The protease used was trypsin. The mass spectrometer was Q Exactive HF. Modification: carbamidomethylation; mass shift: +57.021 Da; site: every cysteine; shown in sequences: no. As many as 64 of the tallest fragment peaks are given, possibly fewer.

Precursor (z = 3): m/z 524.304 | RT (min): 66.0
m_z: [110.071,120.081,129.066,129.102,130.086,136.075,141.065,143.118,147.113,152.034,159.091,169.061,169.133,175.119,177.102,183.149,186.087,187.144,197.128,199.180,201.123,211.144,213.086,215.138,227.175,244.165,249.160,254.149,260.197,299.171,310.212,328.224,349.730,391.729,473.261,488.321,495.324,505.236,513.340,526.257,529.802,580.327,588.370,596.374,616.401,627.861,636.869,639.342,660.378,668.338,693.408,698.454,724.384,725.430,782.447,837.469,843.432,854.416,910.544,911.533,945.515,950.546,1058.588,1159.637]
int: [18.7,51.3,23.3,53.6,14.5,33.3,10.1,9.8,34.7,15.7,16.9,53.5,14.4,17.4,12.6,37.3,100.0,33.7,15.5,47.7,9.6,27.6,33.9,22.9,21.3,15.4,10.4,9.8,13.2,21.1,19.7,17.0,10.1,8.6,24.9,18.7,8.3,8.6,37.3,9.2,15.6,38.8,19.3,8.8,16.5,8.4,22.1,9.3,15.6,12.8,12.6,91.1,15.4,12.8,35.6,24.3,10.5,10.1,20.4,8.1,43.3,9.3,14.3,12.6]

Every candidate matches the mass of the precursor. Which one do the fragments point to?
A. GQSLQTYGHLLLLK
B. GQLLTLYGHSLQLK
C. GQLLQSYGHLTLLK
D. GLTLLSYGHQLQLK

B (GQLLTLYGHSLQLK).

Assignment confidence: 0.99
Peak labels: 186.087 b2, 129.102 y1-H2O, 169.061 b2-NH3, 945.515 y8, 580.327 y10²⁺, 782.447 y7, 147.113 y1, 136.075 imm(Y), 473.261 y8²⁺, 636.869 y11²⁺, 299.171 b3, 310.212 int. LLT-H2O, 588.370 y5, 110.071 imm(H), 328.224 int. LLT, 529.802 y9²⁺, 130.086 y1-NH3, 1058.588 y9, 260.197 y2, 725.430 y6, 1159.637 y10, 693.408 y12²⁺, 391.729 y7²⁺, 627.861 y11-H2O²⁺